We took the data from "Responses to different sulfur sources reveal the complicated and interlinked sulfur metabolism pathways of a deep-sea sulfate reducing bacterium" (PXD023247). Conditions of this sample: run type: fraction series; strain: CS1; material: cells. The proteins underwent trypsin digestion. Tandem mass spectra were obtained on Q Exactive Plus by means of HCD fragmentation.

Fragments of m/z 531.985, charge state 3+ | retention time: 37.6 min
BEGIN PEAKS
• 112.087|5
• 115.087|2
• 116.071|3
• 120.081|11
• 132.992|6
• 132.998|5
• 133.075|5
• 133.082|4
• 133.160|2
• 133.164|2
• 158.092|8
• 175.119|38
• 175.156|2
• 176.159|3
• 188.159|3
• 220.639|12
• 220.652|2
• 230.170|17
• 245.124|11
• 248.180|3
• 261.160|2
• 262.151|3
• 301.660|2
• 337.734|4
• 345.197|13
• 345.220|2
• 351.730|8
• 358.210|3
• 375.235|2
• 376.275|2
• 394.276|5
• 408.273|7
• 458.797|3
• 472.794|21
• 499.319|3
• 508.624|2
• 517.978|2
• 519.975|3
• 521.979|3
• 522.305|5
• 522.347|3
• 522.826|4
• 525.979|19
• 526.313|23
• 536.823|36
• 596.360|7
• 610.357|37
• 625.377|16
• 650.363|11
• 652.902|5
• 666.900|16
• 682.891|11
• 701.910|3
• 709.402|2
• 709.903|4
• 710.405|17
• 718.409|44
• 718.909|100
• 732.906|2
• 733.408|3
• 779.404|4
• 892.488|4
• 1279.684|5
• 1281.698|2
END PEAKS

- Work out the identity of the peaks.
  175.12 is y1 | 262.15 is y2 | 375.24 is y3 | 522.31 is y4 | 650.36 is y5 | 779.40 is y6 | 892.49 is y7 | 625.38 is y8++ | 345.20 is b1 | 351.73 is b2++ | 408.27 is b3++ | 472.79 is b4++ | 536.82 is b5++ | 610.36 is b6++ | 666.90 is b7++ | 158.09 is y1-NH3 | 245.12 is y2-NH3 | 358.21 is y3-NH3 | 525.98 is prec-H2O+++ | 526.31 is prec-NH3+++ | 261.16 is internal FL | 112.09 is immonium R-NH3 | 120.08 is immonium F | 230.17 is cleaved tag

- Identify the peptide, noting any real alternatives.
  (+229.16)-DK(+229.16)LEQFLSR, confident, 99%